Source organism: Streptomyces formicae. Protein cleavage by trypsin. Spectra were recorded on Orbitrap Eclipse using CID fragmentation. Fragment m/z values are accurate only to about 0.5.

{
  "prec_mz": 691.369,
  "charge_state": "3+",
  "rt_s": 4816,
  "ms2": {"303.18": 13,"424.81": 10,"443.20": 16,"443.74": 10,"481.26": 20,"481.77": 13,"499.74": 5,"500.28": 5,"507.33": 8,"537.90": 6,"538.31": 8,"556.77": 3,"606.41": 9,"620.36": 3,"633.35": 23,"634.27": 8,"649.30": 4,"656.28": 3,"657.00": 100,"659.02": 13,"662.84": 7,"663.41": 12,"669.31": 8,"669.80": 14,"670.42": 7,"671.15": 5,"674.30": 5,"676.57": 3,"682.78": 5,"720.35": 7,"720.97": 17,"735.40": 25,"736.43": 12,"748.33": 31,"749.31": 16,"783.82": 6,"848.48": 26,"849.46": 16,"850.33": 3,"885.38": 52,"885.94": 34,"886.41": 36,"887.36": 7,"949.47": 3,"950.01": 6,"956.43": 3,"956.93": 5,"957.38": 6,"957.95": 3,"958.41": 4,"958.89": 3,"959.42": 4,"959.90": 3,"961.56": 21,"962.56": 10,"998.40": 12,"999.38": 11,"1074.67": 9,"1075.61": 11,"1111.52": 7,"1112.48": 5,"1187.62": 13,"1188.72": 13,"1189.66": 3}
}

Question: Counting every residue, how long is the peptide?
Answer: It contains 17 residues.

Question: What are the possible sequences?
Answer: (+304.21)-SDLDLLLLHDGSADGAR
Estimated confidence: 0.99

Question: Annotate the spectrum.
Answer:
* 303.18 = y3
* 424.81 = b5++
* 443.20 = y9++
* 481.26 = b6++
* 499.74 = y10++
* 507.33 = b2
* 620.36 = b3
* 633.35 = y7
* 634.27 = y7 13C
* 662.84 = b9++
* 669.80 = y13++
* 720.35 = b10++
* 735.40 = b4
* 736.43 = b4 13C
* 748.33 = y8
* 749.31 = y8 13C
* 848.48 = b5
* 849.46 = b5 13C
* 885.38 = y9
* 885.94 = b14++
* 949.47 = b16++
* 961.56 = b6
* 962.56 = b6 13C
* 998.40 = y10
* 1074.67 = b7
* 1111.52 = y11
* 1112.48 = y11 13C
* 1187.62 = b8

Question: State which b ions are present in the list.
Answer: b2, b3, b4, b5, b6, b7, b8, b9, b10, b14 and b16.

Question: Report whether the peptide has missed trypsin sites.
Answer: No site was missed.

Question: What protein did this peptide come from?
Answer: Bifunctional uridylyltransferase/uridylyl-removing enzyme (glnD, A0A291QGY9), residues 80 to 96.

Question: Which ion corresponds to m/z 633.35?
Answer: Peak m/z 633.35 -> y7: the last 7 residues (GSADGAR), charge 1+.